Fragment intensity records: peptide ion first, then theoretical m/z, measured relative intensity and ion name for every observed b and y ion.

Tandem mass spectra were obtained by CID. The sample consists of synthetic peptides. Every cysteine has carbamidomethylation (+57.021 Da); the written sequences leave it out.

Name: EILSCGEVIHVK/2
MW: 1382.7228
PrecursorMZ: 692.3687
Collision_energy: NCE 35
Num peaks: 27
243.134 13 b2
246.181 5 y2
356.218 8 b3
383.240 21 y3
391.232 4 y7++
443.250 12 b4
471.247 16 y8++
496.324 28 y4
514.763 16 y9++
569.782 7 b10++
571.305 65 y10++
595.393 18 y5
603.281 24 b5
619.316 21 b11++
627.847 17 y11++
660.302 100 b6
724.435 6 y6
781.457 50 y7
789.345 7 b7
888.413 12 b8
941.487 38 y8
1001.497 38 b9
1028.519 49 y9
1138.556 12 b10
1141.603 33 y10
1237.625 19 b11
1254.688 4 y11

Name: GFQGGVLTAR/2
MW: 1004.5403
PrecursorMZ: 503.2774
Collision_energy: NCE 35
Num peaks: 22
175.119 2 y1
205.097 12 b2
246.156 10 y2
280.182 1 y5++
308.692 1 y6++
333.156 19 b3
337.203 1 y7++
347.204 34 y3
390.177 14 b4
401.233 92 y8++
447.199 5 b5
460.288 53 y4
474.767 2 y9++
546.267 27 b6
559.356 10 y5
616.378 26 y6
659.351 21 b7
673.399 100 y7
760.399 9 b8
801.458 18 y8
831.436 3 b9
948.526 1 y9

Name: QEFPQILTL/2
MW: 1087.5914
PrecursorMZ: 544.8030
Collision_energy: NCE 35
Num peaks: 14
233.150 62 y2
258.108 4 b2
346.234 47 y3
405.177 17 b3
459.318 11 y4
502.230 5 b4
587.376 1 y5
630.288 15 b5
684.429 21 y6
743.372 93 b6
831.497 1 y7
856.456 100 b7
957.504 16 b8
960.540 1 y8

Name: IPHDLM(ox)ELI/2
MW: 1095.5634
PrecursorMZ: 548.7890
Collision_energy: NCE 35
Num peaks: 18
211.144 1 b2
245.186 5 y2
348.203 2 b3
362.178 1 b6++
374.229 2 y3
426.700 36 b7++
463.230 1 b4
483.242 100 b8++
492.247 3 y8++
521.264 4 y4
576.314 3 b5
634.348 1 y5
723.349 9 b6
749.375 1 y6
852.392 41 b7
886.434 1 y7
965.476 30 b8
983.487 1 y8

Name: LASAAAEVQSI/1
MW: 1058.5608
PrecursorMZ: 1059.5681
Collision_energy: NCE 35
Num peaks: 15
343.198 1 b4
347.193 1 y3
414.235 4 b5
446.261 1 y4
485.272 6 b6
575.304 7 y5
614.314 34 b7
646.341 7 y6
713.383 97 b8
717.378 6 y7
788.415 7 y8
841.441 93 b9
875.447 20 y9
928.473 100 b10
946.484 14 y10

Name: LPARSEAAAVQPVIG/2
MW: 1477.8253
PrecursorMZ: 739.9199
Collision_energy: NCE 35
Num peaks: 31
282.181 1 b3
288.192 1 y3
363.201 1 b7++
385.245 36 y4
434.238 1 b9++
438.282 3 b4
483.772 3 b10++
513.303 21 y5
525.314 1 b5
547.801 13 b11++
596.328 11 b12++
599.333 1 y12++
612.372 4 y6
645.862 74 b13++
654.357 3 b6
683.378 7 y14++
683.409 7 y7
702.404 100 b14++
725.394 4 b7
754.446 3 y8
796.431 13 b8
825.483 1 y9
867.468 13 b9
954.525 1 y10
966.537 50 b10
1041.557 1 y11
1094.595 96 b11
1191.648 1 b12
1197.659 1 y12
1268.696 1 y13
1290.716 3 b13

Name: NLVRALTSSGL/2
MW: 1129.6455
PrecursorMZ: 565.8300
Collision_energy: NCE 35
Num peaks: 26
189.123 9 y2
228.134 11 b2
276.155 15 y3
277.674 1 b5++
327.203 16 b3
334.216 1 b6++
363.187 29 y4
384.740 2 b7++
428.256 6 b8++
452.267 2 y9++
464.235 68 y5
471.772 4 b9++
483.304 15 b4
500.283 41 b10++
508.809 3 y10++
554.341 6 b5
577.319 3 y6
648.356 8 y7
667.425 100 b6
768.473 69 b7
804.457 30 y8
855.505 27 b8
903.526 45 y9
942.537 27 b9
999.558 15 b10
1016.610 1 y10

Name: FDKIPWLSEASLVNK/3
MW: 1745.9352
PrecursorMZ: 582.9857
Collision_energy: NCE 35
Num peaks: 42
237.158 1 y4++
252.644 1 b4++
261.156 14 y2
263.103 7 b2
280.674 1 y5++
301.171 1 b5++
316.192 2 y6++
360.224 24 y3
380.714 8 y7++
391.198 8 b3
394.211 17 b6++
424.230 50 y8++
450.753 71 b7++
473.308 19 y4
480.772 26 y9++
494.269 21 b8++
504.282 27 b4
558.790 40 b9++
560.340 74 y5
573.811 23 y10++
594.308 24 b10++
601.334 3 b5
622.338 39 y11++
631.377 95 y6
637.824 22 b11++
678.880 11 y12++
694.366 26 b12++
742.927 14 y13++
743.901 27 b13++
760.420 71 y7
787.414 44 b6
800.922 17 b14++
847.452 100 y8
900.498 50 b7
960.536 6 y9
987.530 6 b8
1116.572 1 b9
1146.615 1 y10
1187.609 1 b10
1243.668 1 y11
1274.642 1 b11
1387.726 1 b12

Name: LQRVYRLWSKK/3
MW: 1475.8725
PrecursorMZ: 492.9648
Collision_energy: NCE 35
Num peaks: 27
147.113 16 y1
242.150 4 b2
249.163 1 b4++
275.208 2 y2
330.695 1 b5++
331.205 2 y5++
362.240 3 y3
398.251 9 b3
408.746 35 b6++
465.288 13 b7++
490.787 1 y7++
497.319 2 b4
540.322 5 y8++
548.319 4 y4
558.327 27 b8++
601.843 100 b9++
618.372 2 y9++
660.383 2 b5
661.403 7 y5
682.401 2 y10++
816.484 2 b6
817.504 1 y6
929.568 1 b7
980.568 1 y7
1079.636 1 y8
1115.647 1 b8
1202.679 1 b9

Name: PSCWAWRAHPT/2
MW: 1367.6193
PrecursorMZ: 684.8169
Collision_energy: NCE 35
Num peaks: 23
217.118 24 y2
291.161 1 y5++
345.123 4 b3
354.177 3 y3
384.201 1 y6++
425.214 2 y4
508.232 1 b8++
531.202 4 b4
576.761 100 b9++
581.315 11 y5
592.775 18 y9++
602.239 7 b5
625.288 13 b10++
636.291 11 y10++
767.395 12 y6
788.318 4 b6
838.432 10 y7
944.420 7 b7
1015.457 15 b8
1024.511 8 y8
1152.516 92 b9
1184.542 3 y9
1271.574 1 y10

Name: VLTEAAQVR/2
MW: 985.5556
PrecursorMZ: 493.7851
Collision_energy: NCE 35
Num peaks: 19
175.119 4 y1
213.160 24 b2
237.145 1 y4++
274.187 10 y2
314.207 8 b3
337.185 1 y6++
387.709 35 y7++
402.246 13 y3
443.250 7 b4
444.251 6 y8++
473.283 25 y4
514.287 11 b5
544.320 26 y5
585.324 7 b6
673.363 19 y6
713.383 7 b7
774.410 100 y7
812.451 8 b8
887.495 2 y8